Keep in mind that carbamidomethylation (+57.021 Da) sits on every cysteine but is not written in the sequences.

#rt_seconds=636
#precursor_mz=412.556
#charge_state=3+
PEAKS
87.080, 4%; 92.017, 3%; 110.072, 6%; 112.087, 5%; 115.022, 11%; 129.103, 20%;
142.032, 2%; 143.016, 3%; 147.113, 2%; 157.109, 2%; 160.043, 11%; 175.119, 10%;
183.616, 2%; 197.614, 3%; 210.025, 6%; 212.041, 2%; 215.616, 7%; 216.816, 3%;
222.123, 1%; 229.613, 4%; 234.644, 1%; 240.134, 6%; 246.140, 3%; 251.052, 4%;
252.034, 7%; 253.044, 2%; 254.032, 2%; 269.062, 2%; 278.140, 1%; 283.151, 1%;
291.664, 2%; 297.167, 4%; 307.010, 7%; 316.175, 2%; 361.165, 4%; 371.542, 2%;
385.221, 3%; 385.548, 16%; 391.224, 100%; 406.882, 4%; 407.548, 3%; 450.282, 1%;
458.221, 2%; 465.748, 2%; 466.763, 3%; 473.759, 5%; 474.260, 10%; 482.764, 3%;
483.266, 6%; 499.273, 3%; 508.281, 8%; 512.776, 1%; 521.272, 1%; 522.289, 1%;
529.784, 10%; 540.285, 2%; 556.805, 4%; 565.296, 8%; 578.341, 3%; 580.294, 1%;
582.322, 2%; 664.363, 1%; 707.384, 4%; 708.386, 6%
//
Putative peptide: RM[+15.9949]GPPVGGHRR - secure
Molecular formula: C50H86N22O13S | Intensity explained: 46% | Bonds covered: 8 of 10 | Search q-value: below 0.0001 | Protein match: Heterogeneous nuclear ribonucleoprotein L (HNRNPL, P14866) | Measured neutral mass: 1234.646 Da | Order not fixed by the main ion series: H9-R10
Peak assignments:
imm. H: 110.07
imm. R-NH3: 112.09
y1-H2O: 157.11
y1: 175.12
b4(2+): 229.61
y3(2+): 234.64
b5(2+): 278.14
y5-NH3(2+): 283.15
y5(2+): 291.66
b3-CH4SO: 297.17
b3: 361.17
parent-CH4SO(3+): 391.22
parent-NH3(3+): 406.88
b4: 458.22
y9(2+): 466.76
y4-NH3: 508.28
y10(2+): 540.29
y5-NH3: 565.30
y5: 582.32
y6-NH3: 664.36

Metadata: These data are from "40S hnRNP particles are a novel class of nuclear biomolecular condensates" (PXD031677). The sample is from Homo sapiens. Digestion was done with trypsin.